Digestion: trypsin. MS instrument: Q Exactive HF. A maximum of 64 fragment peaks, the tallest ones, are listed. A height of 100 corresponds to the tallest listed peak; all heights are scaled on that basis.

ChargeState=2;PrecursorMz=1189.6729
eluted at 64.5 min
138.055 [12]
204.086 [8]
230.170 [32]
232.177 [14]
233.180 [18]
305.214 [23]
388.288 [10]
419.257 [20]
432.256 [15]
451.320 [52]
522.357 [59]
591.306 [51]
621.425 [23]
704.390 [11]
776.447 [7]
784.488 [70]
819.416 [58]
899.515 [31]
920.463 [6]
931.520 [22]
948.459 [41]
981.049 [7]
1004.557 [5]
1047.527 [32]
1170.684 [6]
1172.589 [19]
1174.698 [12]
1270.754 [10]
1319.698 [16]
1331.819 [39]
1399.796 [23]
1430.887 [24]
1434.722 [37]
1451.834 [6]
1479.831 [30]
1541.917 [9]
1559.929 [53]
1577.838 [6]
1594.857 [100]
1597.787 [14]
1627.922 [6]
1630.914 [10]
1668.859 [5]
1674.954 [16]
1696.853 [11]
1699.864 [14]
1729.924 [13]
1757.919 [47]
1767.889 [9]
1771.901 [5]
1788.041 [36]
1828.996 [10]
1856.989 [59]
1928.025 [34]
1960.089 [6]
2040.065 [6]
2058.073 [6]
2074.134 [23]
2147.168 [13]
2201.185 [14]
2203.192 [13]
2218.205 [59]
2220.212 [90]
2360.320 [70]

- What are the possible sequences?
  [+304.2071]-NGDLDEVK[+304.2071]DYVAK[+304.2071]
ID confidence: confident
Next best: nothing close

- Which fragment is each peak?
  305.214	whole tag
419.257	b1
451.320	y1
522.357	y2
591.306	b3
621.425	y3
704.390	b4
776.447	internal DEVK[+304.2071]
784.488	y4
819.416	b5
899.515	y5
920.463	a6
948.459	b6
1047.527	b7
1331.819	y6
1430.887	y7
1451.834	a8
1479.831	b8
1541.917	y8-H2O
1559.929	y8
1577.838	b9-NH3
1594.857	b9
1674.954	y9
1729.924	a10
1757.919	b10
1788.041	y10
1828.996	a11
1856.989	b11
1928.025	b12
1960.089	y12

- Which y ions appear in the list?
  y1, y2, y3, y4, y5, y6, y7, y8, y9, y10 and y12.

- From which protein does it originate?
  Myotrophin (Mtpn, P62775), residues 12 to 24.

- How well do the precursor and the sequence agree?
  By calculation the m/z is 1189.6728, which means an error of +0.1 ppm.

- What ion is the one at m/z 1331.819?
  At m/z 1331.819: y6, corresponding to the last 6 residues (KDYVAK), charge 1+.